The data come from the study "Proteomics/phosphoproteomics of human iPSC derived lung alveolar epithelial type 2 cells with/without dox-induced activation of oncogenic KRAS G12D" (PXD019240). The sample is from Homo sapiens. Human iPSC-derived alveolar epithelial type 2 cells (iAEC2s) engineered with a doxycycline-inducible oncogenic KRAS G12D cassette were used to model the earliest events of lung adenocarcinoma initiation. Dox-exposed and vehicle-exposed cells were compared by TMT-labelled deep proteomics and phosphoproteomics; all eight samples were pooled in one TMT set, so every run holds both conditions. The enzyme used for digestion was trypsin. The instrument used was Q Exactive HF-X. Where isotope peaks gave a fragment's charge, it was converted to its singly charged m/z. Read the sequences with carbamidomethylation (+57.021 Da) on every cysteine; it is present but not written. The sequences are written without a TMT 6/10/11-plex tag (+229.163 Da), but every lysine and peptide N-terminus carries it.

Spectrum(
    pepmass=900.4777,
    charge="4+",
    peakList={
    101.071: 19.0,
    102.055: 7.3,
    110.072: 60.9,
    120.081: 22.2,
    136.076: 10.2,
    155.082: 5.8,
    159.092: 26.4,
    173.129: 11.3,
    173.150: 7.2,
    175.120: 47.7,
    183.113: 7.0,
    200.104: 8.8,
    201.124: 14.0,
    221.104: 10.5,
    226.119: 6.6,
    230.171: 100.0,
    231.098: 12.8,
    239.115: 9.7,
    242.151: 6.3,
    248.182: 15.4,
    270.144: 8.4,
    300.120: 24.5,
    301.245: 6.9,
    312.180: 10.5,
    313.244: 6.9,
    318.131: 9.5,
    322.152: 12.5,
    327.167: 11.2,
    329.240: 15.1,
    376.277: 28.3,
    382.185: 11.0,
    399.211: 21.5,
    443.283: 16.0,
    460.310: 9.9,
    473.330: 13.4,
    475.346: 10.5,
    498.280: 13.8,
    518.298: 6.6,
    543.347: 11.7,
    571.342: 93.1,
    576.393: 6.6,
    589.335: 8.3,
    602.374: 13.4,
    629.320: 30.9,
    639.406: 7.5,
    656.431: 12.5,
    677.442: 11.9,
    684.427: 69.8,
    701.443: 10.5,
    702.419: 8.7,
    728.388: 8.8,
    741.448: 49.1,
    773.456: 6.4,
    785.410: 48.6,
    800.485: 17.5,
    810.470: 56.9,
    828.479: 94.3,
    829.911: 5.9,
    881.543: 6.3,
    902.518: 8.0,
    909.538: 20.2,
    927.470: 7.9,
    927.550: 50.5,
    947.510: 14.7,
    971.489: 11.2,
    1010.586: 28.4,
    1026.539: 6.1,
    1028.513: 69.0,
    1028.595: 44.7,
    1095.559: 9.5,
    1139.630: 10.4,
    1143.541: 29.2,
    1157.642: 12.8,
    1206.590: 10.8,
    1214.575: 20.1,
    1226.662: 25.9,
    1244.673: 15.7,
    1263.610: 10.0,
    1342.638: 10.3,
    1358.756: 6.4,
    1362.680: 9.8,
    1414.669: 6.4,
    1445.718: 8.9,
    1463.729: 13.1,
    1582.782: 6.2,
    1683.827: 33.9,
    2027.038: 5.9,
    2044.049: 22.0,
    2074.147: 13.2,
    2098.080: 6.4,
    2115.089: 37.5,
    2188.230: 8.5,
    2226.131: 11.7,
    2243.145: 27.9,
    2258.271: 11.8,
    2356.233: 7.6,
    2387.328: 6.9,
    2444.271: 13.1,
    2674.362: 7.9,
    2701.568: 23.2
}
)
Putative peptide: VNQIGSVTESLQACKLAQANGWGVMVSHR
Confidence in the match: confident, 99%
Modifications: only the fixed ones | Elemental formula: C149[13C]8H258N44[15N]2O46S2 | Theoretical neutral mass: 3597.8914 Da | Mass error: -2.7 ppm | Explained intensity: 66% | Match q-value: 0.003 | Taxon: Homo sapiens
Annotated peaks: imm(Q) at 101.071, imm(E) at 102.055, imm(H) at 110.072, imm(W) at 159.092, int VT-CO at 173.129, y1 at 175.120, int VT-H2O at 183.113, int QA at 200.104, int VT at 201.124, cleaved tag at 230.171, int TE at 231.098, int QI at 242.151, int TES-H2O at 300.120, a1 at 301.245, y2 at 312.180, int TES at 318.131, b1 at 329.240, y3-NH3 at 382.185, y3 at 399.211, b2 at 443.283, y4 at 498.280, int CK at 518.298, a3 at 543.347, b3 at 571.342, int ACK at 589.335, y5 at 629.320, a4 at 656.431, b4 at 684.427, int ACKL at 702.419, y6 at 728.388, b5 at 741.448, y7 at 785.410, a6 at 800.485, b6-H2O at 810.470, b6 at 828.479, b7-H2O at 909.538, b7 at 927.550, y8 at 971.489, b8-H2O at 1010.586, y9 at 1028.513, b8 at 1028.595, b9-H2O at 1139.630, b9 at 1157.642, b10-H2O at 1226.662, b10 at 1244.673, b15 at 2074.147, b17 at 2258.271